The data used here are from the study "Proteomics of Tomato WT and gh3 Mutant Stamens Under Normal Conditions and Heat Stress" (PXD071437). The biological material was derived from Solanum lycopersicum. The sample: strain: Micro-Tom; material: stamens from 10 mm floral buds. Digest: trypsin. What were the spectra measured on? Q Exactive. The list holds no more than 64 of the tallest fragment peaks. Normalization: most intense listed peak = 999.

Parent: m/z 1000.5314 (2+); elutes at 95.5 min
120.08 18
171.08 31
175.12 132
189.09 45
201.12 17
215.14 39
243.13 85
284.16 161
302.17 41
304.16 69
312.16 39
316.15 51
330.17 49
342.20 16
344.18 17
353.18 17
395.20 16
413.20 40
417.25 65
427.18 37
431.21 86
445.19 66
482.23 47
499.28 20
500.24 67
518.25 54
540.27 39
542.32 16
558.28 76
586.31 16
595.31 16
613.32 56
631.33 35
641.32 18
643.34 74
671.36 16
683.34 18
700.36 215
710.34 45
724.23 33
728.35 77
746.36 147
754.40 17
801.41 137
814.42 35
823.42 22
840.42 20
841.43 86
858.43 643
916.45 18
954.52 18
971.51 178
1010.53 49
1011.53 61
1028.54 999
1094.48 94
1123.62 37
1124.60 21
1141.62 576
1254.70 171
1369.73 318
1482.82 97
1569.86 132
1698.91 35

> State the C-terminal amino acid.
Arginine, symbol R.

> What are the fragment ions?
175.12 -> y1, 304.16 -> y2, 417.25 -> y3, 643.34 -> y5, 700.36 -> y6, 801.41 -> y7, 858.43 -> y8, 971.51 -> y9, 1028.54 -> y10, 1141.62 -> y11, 1254.70 -> y12, 1369.73 -> y13, 1482.82 -> y14, 1569.86 -> y15, 1698.91 -> y16, 189.09 -> b2, 302.17 -> b3, 431.21 -> b4, 518.25 -> b5, 631.33 -> b6, 746.36 -> b7, 683.34 -> y6-17, 840.42 -> y8-18, 1010.53 -> y10-18, 1123.62 -> y11-18, 171.08 -> b2-18, 284.16 -> b3-18, 413.20 -> b4-18, 500.24 -> b5-18, 613.32 -> b6-18, 728.35 -> b7-18, 841.43 -> b8-18, 954.52 -> b9-18, 1011.53 -> b10-18, 201.12 -> int(SL), 215.14 -> int(TL), 243.13 -> int(LE), 312.16 -> int(LES-18), 316.15 -> int(SLD), 330.17 -> int(LES), 342.20 -> int(LDI), 344.18 -> int(TLE), 445.19 -> int(ESLD)

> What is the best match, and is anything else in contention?
STLESLDILGLGTGPEIER [high, 99%]

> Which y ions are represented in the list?
y1, y2, y3, y5, y6, y7, y8, y9, y10, y11, y12, y13, y14, y15 and y16.

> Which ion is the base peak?
The ion y10 gives the peak at m/z 1028.54; it corresponds to the last 10 residues (GLGTGPEIER), charge 1+.